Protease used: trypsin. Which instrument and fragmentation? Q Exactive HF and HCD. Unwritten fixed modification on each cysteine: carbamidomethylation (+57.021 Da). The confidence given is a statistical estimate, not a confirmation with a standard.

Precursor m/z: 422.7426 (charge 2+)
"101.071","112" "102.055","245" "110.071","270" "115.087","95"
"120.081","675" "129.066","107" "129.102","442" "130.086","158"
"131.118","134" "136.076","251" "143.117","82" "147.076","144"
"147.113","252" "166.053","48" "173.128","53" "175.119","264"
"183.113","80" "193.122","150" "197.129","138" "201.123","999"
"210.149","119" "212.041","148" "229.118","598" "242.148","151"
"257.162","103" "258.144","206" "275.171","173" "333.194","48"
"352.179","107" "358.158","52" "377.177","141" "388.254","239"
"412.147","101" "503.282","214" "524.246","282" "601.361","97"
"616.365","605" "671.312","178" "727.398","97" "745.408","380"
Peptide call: VELDLQK
Confidence in the match: near certain, 99%
Other candidates: none
PTMs: none
Calculated mass: 843.4702 Da
Explained intensity: 58%
Measured neutral mass: 843.471 Da
Residues whose order the peaks leave open: none
Annotated peaks:
- a2, 201.123
- y5, 616.365
- b2, 229.118
- y1-18, 129.102
- y6, 745.408
- y1, 147.113
- immonium E, 102.055
- y3, 388.254
- y4, 503.282
- y2-17, 258.144
- y2, 275.171
- y1-17, 130.086
- int(LQ), 242.148
- immonium Q, 101.071
- y2-18, 257.162
- y6-18, 727.398
- int(ELD), 358.158